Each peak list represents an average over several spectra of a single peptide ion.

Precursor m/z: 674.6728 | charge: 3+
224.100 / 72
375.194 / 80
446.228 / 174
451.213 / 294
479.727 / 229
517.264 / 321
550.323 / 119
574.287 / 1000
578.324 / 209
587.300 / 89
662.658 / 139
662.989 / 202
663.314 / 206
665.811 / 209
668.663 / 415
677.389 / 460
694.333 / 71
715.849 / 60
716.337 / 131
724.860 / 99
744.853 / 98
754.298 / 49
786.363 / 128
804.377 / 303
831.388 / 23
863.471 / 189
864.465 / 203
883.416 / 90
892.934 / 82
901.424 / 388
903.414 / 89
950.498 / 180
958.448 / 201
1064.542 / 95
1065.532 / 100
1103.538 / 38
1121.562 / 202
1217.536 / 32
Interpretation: LLDHVVWSNGPETGAAAER
How sure: 99%
Molecular formula: C88H136N26O29
Cleavages seen: 11 of 18
Stretches of unproven order: L1-V5, E12-T13, A17-R19
Ion assignments:
- y3, 375.194
- y4, 446.228
- y9++, 451.213
- y10++, 479.727
- y5, 517.264
- a5, 550.323
- y6, 574.287
- b5, 578.324
- b12-NH3++, 665.811
- prec-H2O+++, 668.663
- b6, 677.389
- b13-H2O++, 715.849
- b13-NH3++, 716.337
- b13++, 724.860
- b14-NH3++, 744.853
- y8-H2O, 786.363
- y8, 804.377
- b7, 863.471
- b7 iso1, 864.465
- y9-H2O, 883.416
- y9, 901.424
- b8, 950.498
- y10, 958.448
- b9, 1064.542
- b9 iso1, 1065.532
- b10-H2O, 1103.538
- b10, 1121.562

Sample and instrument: The sample comes from Zea mays. MS2 fragmentation method: CID.